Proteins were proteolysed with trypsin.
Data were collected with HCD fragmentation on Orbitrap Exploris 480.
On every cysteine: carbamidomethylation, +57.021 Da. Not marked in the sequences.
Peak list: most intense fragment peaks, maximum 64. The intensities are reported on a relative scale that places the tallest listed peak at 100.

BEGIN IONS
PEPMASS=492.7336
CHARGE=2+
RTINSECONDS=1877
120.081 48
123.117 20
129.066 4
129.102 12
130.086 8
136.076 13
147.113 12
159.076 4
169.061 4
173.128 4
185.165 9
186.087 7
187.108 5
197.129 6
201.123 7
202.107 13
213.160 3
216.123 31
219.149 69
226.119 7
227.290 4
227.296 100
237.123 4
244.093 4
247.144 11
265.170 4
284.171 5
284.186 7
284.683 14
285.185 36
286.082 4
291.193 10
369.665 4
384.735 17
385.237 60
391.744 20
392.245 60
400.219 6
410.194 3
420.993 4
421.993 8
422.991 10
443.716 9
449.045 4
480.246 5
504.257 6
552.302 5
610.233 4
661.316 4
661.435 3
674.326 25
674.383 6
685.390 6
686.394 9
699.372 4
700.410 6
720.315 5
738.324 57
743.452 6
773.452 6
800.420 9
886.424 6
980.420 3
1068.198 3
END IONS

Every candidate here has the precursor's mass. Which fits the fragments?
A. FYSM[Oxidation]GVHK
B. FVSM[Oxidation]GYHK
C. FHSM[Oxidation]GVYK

Answer B: FVSM[Oxidation]GYHK.

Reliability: 95%
Fragment annotation:
y1 +K: 147.113
y2 +H: 284.171
y4 +GY: 504.257
y6 +SM[Oxidation]: 738.324
y6(2+): 369.665
b2 +FV: 247.144
y1-H2O: 129.102
y1-NH3: 130.086
y6-CH4SO: 674.326
y6-H2O: 720.315
y7-H2O(2+): 410.194
a2: 219.149
immonium F: 120.081
immonium Y: 136.076